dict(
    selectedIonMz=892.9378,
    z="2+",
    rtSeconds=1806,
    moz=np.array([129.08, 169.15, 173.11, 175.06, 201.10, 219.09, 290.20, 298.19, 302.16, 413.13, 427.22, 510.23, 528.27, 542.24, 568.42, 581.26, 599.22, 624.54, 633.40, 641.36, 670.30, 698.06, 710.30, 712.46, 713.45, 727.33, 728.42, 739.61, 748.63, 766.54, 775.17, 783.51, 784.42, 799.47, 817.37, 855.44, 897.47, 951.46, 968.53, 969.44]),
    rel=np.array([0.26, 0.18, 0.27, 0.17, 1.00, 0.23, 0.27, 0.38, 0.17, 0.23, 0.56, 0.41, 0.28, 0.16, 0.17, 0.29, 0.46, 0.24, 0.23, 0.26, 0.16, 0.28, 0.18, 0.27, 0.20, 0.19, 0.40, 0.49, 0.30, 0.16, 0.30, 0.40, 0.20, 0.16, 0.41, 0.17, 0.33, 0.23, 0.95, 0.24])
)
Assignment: LKAAQEAANAPAEETAEA
Certainty: high, 99%
Formula: C74H121N21O30
Precursor error: +1.2 ppm
Explained intensity: 47%
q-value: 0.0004
Precursor neutral mass: 1783.861 Da
Order not shown by the fragments: L1-E6, P11-E13, E17-A18
Ions assigned: 201.10 = y2-H2O, 219.09 = y2, 290.20 = y3, 633.40 = b13++, 641.36 = b6, 698.06 = b14++, 712.46 = b7, 748.63 = b15++, 766.54 = b8-NH3, 783.51 = b8, 784.42 = b8 iso1, 817.37 = y8, 897.47 = b9, 951.46 = b10-NH3, 968.53 = b10, 969.44 = b10 iso1

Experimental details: Organisms in this study: Rhizobium sp. Leaf68 and Sphingomonas sp. Leaf257. Digested with trypsin. Measured on Orbitrap Fusion (HCD). Low-resolution MS/MS; allow 0.5 m/z on fragment masses.